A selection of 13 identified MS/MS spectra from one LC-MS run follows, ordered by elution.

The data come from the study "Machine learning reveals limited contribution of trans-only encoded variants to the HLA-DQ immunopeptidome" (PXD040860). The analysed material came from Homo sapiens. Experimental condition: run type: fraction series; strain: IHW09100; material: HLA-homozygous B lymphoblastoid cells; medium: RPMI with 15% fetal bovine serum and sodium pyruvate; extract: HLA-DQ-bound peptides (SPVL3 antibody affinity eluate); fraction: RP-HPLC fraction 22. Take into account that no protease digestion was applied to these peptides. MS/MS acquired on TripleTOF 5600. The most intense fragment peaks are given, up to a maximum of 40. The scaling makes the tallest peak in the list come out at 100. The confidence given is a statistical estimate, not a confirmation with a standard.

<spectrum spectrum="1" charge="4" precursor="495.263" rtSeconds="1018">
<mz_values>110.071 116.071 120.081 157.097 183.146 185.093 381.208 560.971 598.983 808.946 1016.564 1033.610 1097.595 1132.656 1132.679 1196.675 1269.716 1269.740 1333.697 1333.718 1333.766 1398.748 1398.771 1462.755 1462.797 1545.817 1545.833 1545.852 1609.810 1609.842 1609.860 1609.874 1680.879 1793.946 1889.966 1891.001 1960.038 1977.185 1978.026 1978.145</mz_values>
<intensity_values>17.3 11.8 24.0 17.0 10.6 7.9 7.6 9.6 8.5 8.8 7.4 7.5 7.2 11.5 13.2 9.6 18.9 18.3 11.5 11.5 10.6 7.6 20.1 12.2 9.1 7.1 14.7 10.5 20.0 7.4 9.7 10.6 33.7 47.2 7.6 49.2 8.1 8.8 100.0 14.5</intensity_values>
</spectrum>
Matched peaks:
mz,ion
110.071,imm H
116.071,y1
120.081,imm F
157.097,a2
185.093,b2
381.208,y4
560.971,y15^3
1097.595,y10
1132.656,y11-CH4SO
1196.675,y11
1269.716,y12-CH4SO
1333.718,y12
1398.771,y13-CH4SO
1462.755,y13
1545.833,y14-CH4SO
1609.842,y14
1680.879,y15
1793.946,y16
1891.001,y17
1978.026,precursor
Best match: SPLAFEHVM(ox)TRGVRPPAP (confidence 99%)
Order not fixed by the main ion series: M9-R14, P15-A17

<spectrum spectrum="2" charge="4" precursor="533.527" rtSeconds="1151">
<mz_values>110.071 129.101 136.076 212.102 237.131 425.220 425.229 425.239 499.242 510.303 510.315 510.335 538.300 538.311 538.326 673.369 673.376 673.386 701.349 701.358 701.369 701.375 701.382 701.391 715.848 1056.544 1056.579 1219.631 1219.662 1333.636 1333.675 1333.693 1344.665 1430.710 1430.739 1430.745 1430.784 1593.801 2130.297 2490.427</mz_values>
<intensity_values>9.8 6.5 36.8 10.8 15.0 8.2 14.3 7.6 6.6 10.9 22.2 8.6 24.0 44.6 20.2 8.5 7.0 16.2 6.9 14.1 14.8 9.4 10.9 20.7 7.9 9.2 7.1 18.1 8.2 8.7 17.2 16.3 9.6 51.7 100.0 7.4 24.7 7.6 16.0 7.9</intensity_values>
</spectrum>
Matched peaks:
mz,ion
136.076,imm Y
212.102,PN internal
237.131,b2-NH3
425.229,b4
510.315,a5
538.311,b5
673.376,a6
701.375,b6
1056.579,y9
1219.631,y10
1333.675,y11
1430.739,y12
1593.801,y13
Best match: RPNGLYPNYLNPRTGRWG (confidence 90%)
Order not fixed by the main ion series: R1-G4, L10-G18

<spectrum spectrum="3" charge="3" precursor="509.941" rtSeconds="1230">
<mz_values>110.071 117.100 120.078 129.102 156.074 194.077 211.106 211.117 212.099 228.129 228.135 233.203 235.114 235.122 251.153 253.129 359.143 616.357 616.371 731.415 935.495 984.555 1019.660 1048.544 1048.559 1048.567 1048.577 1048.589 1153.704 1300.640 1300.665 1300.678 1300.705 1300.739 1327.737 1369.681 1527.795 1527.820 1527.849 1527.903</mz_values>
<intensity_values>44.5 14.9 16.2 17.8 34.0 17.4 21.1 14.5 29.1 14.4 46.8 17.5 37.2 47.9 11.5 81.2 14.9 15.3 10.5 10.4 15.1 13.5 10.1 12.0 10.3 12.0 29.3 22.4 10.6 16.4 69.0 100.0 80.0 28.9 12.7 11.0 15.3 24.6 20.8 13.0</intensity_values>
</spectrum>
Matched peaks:
mz,ion
110.071,imm H
156.074,y1
211.106,b2-NH3
228.135,b2
235.122,y2-H2O
253.129,y2
359.143,PNM(ox) internal
616.357,y5
1300.678,y11
1527.795,precursor
Best match: VQPNM(ox)LNVHLLPH (confidence 90%)
Order not fixed by the main ion series: V1-Q2, P3-V8, H9-L11

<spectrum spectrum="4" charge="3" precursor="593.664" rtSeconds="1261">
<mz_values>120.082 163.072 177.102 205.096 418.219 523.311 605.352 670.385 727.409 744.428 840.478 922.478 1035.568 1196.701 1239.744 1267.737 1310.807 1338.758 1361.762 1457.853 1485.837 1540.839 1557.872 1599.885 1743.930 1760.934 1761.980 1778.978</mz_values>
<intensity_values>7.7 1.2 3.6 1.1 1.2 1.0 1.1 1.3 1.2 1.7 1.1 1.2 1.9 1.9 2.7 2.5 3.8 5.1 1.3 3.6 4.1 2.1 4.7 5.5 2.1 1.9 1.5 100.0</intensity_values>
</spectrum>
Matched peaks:
mz,ion
120.082,imm F
163.072,y2
177.102,a2
205.096,b2
418.219,b4
727.409,b7-NH3
744.428,b7
840.478,b8-NH3
922.478,y9
1035.568,y10
1196.701,b11-NH3
1267.737,b12-NH3
1338.758,b13-NH3
1361.762,y13
1485.837,b14-NH3
1557.872,y15-NH3
1599.885,b15-NH3
1778.978,precursor
Best match: GFGRIGRLVTRAAFNSG (confidence 90%)
Order not fixed by the main ion series: G1-F2, G3-R4, I5-R7, V9-N15, S16-G17

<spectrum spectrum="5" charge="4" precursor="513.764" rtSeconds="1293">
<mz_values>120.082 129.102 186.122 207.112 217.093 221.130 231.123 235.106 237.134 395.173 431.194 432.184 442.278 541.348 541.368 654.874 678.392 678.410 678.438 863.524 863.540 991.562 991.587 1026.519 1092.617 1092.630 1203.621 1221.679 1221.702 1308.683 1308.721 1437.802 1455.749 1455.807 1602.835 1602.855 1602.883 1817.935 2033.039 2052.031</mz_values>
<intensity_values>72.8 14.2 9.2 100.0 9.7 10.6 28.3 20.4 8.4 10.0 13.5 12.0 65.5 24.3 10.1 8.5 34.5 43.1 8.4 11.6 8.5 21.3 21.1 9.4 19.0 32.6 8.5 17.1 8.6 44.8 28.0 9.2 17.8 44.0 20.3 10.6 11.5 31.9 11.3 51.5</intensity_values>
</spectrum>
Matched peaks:
mz,ion
120.082,imm F
186.122,GK internal
207.112,a2
217.093,b2-H2O
235.106,b2
237.134,HV internal
432.184,b4-H2O
442.278,y4
541.348,y5
654.874,y13^2
678.410,y6
863.524,y8
991.587,y10
1026.519,precursor^2
1092.630,y11
1221.679,y12
1308.683,y13
1437.802,y14-H2O
1455.749,y14
1602.835,y15
1817.935,y17
2052.031,precursor
Best match: SFNTFFSETGAGKHVPRAV (confidence 99%)
Order not fixed by the main ion series: S1-F2, N3-T4, G10-A11, G12-K13, P16-V19

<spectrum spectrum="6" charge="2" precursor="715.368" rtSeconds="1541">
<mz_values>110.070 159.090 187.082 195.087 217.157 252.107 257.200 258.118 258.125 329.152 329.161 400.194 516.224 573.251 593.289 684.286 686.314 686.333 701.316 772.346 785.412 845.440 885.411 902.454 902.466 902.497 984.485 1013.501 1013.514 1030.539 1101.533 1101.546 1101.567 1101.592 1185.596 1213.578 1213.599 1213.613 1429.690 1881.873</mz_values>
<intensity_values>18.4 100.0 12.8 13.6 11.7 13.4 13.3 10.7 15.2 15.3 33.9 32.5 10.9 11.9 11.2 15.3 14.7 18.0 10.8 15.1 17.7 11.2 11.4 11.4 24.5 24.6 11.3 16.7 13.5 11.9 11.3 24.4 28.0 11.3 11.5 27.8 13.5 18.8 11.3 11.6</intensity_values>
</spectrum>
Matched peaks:
mz,ion
110.070,imm H
159.090,imm W
195.087,GH internal
217.157,y2
252.107,GHG internal
258.125,AW internal
329.161,b3
400.194,b4
845.440,y8
902.466,y9
1013.501,y10-NH3
1030.539,y10
1101.567,y11
1213.578,b12
Best match: AAWAQGYTGHGIVV (confidence 90%)
Order not fixed by the main ion series: A1-W3, Y7-I12

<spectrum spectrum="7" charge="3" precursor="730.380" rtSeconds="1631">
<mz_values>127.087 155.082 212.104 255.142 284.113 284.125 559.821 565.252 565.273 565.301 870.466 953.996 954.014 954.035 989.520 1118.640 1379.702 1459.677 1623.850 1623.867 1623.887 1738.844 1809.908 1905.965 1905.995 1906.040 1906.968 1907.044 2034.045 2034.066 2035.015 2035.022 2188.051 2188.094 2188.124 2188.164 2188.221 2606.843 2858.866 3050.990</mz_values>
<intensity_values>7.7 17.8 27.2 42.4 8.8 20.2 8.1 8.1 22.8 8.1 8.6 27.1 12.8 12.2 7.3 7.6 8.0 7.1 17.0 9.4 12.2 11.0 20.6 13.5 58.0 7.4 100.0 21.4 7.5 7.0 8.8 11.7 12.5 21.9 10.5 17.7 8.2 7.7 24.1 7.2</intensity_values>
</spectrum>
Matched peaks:
mz,ion
127.087,a2
155.082,b2
212.104,b3
284.125,PAD internal
559.821,y9^2
953.996,y16^2
989.520,y17^2
1118.640,y9
1379.702,y11-NH3
1623.867,y13
1738.844,y14
1809.908,y15
1906.968,y16
2035.022,y18
Best match: GPGAPADVQYDLYLNVANRR (confidence 90%)
Order not fixed by the main ion series: G1-P2, V8-D11, L12-R20

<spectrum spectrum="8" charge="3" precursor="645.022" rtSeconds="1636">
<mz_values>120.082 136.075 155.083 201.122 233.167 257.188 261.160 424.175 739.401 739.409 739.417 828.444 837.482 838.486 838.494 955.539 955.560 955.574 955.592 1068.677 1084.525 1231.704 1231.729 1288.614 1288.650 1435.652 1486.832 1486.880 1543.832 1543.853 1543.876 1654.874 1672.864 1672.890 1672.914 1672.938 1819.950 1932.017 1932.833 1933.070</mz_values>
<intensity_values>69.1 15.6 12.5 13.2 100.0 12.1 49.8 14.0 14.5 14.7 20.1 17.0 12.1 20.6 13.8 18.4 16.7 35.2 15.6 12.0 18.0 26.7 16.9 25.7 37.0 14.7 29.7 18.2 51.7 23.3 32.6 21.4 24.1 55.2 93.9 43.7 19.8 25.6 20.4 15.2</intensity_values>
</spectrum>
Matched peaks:
mz,ion
120.082,imm F
136.075,imm Y
155.083,GP internal
233.167,a2
261.160,b2
739.409,PRKEVE internal
828.444,y15-NH3^2
955.560,y8
1231.704,y10
1486.832,y13
1543.853,y14
1654.874,y15-H2O
1672.890,y15
1819.950,y16
1933.070,precursor
Best match: LFEGPGTYIPRKEVEVV (confidence 90%)
Order not fixed by the main ion series: P5-T7, Y8-I9, P10-V17

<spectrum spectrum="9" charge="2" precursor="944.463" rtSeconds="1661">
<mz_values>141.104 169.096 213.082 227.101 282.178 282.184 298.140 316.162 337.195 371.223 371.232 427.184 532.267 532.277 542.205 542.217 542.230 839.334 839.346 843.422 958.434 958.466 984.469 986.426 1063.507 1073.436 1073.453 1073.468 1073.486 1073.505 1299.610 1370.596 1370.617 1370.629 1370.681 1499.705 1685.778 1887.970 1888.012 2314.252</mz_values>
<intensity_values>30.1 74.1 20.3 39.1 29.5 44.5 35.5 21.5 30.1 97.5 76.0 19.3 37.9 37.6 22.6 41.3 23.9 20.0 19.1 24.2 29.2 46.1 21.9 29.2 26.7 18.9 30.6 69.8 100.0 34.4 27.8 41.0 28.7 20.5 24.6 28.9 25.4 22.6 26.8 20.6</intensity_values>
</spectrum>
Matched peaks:
mz,ion
282.184,PAL internal
298.140,PEA internal
371.232,y4
427.184,PDVD internal
532.277,b6
542.217,PDVDD internal
843.422,b9
958.434,b10
1073.468,b11
1370.617,b14
1499.705,b15-H2O
1685.778,b17
Best match: KSSASAPDVDDPEAFPALA (confidence 90%)
Order not fixed by the main ion series: K1-A6, P7-V9, P12-A14, P16-A17, L18-A19

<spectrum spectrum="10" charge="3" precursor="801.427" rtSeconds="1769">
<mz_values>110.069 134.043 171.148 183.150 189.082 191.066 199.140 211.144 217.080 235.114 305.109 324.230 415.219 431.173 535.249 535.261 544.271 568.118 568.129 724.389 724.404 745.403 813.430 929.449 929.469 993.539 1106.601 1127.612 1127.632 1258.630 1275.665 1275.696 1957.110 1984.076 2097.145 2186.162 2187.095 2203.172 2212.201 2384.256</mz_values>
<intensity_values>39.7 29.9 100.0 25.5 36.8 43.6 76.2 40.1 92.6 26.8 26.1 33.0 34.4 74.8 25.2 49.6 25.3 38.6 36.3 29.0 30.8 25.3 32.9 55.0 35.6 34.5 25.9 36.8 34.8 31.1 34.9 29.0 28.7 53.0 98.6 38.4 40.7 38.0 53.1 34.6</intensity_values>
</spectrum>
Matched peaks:
mz,ion
110.069,imm H
134.043,y1
171.148,a2
183.150,PL-CO internal
191.066,y2
199.140,b2
211.144,PL internal
217.080,SE internal
235.114,HP internal
305.109,y3
324.230,PLL internal
415.219,b4
431.173,SEVD internal
535.261,PAAASH internal
724.389,b7-H2O
813.430,b8
1106.601,b22^2
1258.630,y13-NH3
1275.665,y13
2187.095,y22-NH3
2212.201,b22
Best match: VVSEVDIAKADPAAASHPLLLNGD (confidence 90%)
Order not fixed by the main ion series: S3-E4, V5-A8, K9-D11, P12-L21

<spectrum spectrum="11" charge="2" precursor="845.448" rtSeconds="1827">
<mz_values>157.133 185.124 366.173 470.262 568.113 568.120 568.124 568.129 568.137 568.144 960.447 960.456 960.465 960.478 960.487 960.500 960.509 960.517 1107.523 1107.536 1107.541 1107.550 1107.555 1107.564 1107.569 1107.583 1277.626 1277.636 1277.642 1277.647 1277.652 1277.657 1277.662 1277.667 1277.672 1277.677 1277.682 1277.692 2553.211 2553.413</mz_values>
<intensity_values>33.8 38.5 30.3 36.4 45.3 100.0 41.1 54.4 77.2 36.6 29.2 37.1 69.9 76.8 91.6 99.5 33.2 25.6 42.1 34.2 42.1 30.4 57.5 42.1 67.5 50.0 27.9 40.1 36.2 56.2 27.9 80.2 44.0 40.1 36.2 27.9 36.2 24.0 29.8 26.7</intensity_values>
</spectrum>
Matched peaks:
mz,ion
157.133,a2
185.124,b2
470.262,b5
960.478,y9
1107.541,y10
1277.647,y12
Best match: AIEVGIFPERISQGSS (confidence 90%)
Order not fixed by the main ion series: A1-I2, E3-V4, P8-S16

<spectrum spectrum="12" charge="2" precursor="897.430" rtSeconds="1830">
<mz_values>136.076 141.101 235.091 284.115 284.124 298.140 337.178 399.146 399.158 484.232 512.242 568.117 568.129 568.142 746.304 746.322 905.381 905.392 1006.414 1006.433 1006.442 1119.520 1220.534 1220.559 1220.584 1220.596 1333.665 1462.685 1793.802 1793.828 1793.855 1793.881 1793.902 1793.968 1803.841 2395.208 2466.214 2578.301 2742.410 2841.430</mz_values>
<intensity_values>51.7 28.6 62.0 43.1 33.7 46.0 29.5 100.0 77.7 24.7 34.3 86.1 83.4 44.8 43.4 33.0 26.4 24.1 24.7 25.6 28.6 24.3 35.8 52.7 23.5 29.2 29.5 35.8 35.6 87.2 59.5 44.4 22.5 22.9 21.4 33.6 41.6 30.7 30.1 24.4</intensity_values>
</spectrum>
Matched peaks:
mz,ion
136.076,imm Y
905.381,y7
1006.414,y8
1119.520,y9
1220.559,y10
1333.665,y11
1462.685,y12
1793.855,precursor
Best match: YPAEITLTWQRDGED (confidence 90%)
Order not fixed by the main ion series: Y1-A3, W9-D15

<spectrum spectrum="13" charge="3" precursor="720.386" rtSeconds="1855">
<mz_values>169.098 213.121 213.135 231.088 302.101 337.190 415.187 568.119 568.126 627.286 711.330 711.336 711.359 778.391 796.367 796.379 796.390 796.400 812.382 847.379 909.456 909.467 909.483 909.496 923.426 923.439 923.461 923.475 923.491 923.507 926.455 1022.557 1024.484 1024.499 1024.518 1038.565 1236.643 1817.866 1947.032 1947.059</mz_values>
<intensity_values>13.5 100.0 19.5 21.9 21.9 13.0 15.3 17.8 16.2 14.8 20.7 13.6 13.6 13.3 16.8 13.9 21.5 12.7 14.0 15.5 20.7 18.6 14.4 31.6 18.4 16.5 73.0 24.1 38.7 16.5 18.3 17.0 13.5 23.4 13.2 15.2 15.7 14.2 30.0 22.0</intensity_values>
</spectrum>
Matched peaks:
mz,ion
169.098,b2
213.121,y2
337.190,b4
711.336,PAREEQ internal
778.391,b9-H2O
796.379,b9
909.467,b10
923.461,y8
1022.557,b11
1024.499,y9
1236.643,b13
1947.032,b19
Best match: APAPASATEILLTPAREEQPP (confidence 90%)
Order not fixed by the main ion series: A1-P2, A3-P4, A5-E9, P14-Q19